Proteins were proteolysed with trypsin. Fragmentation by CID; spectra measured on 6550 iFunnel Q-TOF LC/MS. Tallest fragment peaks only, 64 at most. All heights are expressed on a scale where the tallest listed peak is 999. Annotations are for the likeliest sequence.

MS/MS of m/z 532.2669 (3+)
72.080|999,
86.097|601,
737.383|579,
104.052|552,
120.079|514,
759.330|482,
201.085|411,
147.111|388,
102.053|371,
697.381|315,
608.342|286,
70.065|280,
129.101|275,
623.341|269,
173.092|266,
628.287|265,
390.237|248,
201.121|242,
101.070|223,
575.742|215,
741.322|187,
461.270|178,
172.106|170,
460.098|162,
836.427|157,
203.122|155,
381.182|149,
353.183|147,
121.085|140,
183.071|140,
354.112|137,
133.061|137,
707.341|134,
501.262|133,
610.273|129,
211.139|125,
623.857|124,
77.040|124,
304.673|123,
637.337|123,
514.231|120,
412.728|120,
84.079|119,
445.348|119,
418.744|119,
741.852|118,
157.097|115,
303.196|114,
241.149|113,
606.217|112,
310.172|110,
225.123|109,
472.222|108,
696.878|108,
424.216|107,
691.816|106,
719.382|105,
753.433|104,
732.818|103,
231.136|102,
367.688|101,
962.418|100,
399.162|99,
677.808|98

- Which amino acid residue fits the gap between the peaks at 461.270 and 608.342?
  For a gap of 147.072, the match is phenylalanine (F), with residue mass 147.068.

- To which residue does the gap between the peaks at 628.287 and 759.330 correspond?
  The residue mass of methionine (M) is 131.040, which matches the gap of 131.043.

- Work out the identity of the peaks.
  147.11 = y1; 390.24 = y4; 461.27 = y5; 231.14 = y5^2; 608.34 = y6; 304.67 = y6^2; 737.38 = y7; 628.29 = b6; 759.33 = b7; 129.10 = y1-H2O; 719.38 = y7-H2O; 225.12 = b2-H2O; 353.18 = b3-H2O; 424.22 = b4-H2O; 610.27 = b6-H2O; 741.32 = b7-H2O; 102.05 = a1; 157.10 = internal GV; 72.08 = imm V; 84.08 = imm K-NH3; 86.10 = imm L/I; 101.07 = imm Q; 104.05 = imm M; 120.08 = imm F

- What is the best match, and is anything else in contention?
  EIQAGEMVEFASGVK - high, 99%

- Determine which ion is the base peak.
  The annotation at m/z 72.080 is imm V, which stands for the immonium ion of valine.

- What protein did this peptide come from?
  ATP synthase subunit alpha (atp1, A0A411GRW3, Morus notabilis), residues 48 to 62.